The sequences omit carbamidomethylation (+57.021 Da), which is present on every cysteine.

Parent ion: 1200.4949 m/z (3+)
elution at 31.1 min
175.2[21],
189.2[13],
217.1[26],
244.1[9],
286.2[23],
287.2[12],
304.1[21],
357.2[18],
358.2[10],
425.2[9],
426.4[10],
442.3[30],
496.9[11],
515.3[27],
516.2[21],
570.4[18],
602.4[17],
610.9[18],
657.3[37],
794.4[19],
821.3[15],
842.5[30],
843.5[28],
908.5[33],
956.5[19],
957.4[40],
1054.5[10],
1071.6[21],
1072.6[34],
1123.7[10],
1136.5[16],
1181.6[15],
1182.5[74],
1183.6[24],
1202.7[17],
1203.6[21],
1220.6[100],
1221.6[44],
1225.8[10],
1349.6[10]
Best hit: SESAQSSPSNSSSSSDSSSDSDFEPSQNHSQGPLR
P(correct): 90%
Calculated monoisotopic mass: 3598.4800 Da | Mass error: -4.8 ppm | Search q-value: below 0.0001 | Source protein: Protein ENL (MLLT1, Q03111) | Organism: Homo sapiens | Order not shown by the fragments: S1-E2, A4-S12, S14-F23, S26-Q27, G32-L34
Explained peaks:
175.2[21] y1,
189.2[13] a2,
217.1[26] b2,
244.1[9] n/a,
286.2[23] n/a,
287.2[12] n/a,
304.1[21] b3,
357.2[18] b4-18,
358.2[10] n/a,
425.2[9] y4-17,
426.4[10] n/a,
442.3[30] y4,
496.9[11] n/a,
515.3[27] n/a,
516.2[21] n/a,
570.4[18] y5,
602.4[17] n/a,
610.9[18] y11^2+,
657.3[37] y6,
794.4[19] y7,
821.3[15] n/a,
842.5[30] n/a,
843.5[28] n/a,
908.5[33] y8,
956.5[19] n/a,
957.4[40] b10-18,
1054.5[10] n/a,
1071.6[21] n/a,
1072.6[34] n/a,
1123.7[10] y10,
1136.5[16] n/a,
1181.6[15] b24-18^2+,
1182.5[74] y22^2+,
1183.6[24] n/a,
1202.7[17] y11-18,
1203.6[21] y11-17,
1220.6[100] y11,
1221.6[44] y11 13C,
1225.8[10] y23^2+,
1349.6[10] y12

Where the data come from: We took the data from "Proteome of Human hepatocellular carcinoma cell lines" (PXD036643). Species sampled: Homo sapiens. Conditions of this sample: run type: fraction series; strain: HCCLM3; material: cultured cells; health: hepatocellular carcinoma; medium: DMEM with 10% fetal bovine serum; extract: whole-cell lysate tryptic peptides, high-pH reversed-phase fractionated; fraction: 1. Enzymatic digestion was performed using trypsin. The spectra come from Q Exactive HF, and fragmentation was by HCD. MS2 resolution: low (0.5 m/z tolerance).